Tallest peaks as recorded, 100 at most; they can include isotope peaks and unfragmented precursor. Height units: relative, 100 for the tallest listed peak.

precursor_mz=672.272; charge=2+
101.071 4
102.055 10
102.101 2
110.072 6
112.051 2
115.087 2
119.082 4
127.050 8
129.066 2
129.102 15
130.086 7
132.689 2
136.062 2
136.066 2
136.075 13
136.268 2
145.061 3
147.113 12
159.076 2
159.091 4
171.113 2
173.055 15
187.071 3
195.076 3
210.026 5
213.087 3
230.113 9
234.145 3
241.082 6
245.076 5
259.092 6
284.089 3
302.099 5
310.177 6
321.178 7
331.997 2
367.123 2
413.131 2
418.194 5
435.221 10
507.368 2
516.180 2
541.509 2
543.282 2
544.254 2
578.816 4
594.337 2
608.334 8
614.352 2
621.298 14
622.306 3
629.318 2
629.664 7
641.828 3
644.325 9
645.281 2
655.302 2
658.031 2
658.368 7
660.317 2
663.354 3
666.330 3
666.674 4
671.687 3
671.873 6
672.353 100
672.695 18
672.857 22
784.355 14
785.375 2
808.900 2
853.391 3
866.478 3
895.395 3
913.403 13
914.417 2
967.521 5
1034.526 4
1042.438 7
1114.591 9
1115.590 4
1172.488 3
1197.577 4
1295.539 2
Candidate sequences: {"GDEEEYWNSSK": "99%"}
Mods: none
Formula: C57H78N14O24
Bond coverage: 9 of 10
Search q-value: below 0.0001
Source protein: Spermatogenesis-defective protein 39 homolog (VIPAS39, Q9H9C1)
Assignments:
  102.06 E immonium
  129.10 y1-18
  130.09 y1-17
  136.08 Y immonium
  145.06 a2
  147.11 y1
  159.09 W immonium
  173.06 b2
  234.15 y2
  284.09 b3-18
  302.10 b3
  321.18 y3
  413.13 b4-18
  418.19 y4-17
  435.22 y4
  621.30 y5
  622.31 y5 13C
  784.36 y6
  895.40 y7-18
  913.40 y7
  1042.44 y8

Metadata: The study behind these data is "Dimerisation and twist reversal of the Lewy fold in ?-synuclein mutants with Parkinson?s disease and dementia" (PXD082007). The biological source of the sample is Homo sapiens. Recorded for this sample: material: brain; extract: sarkosyl-insoluble fraction; clinical group: Parkinson's disease; method: label-free LC-MS/MS, Q Exactive Plus. The proteins had been digested by trypsin. Frag. method: HCD.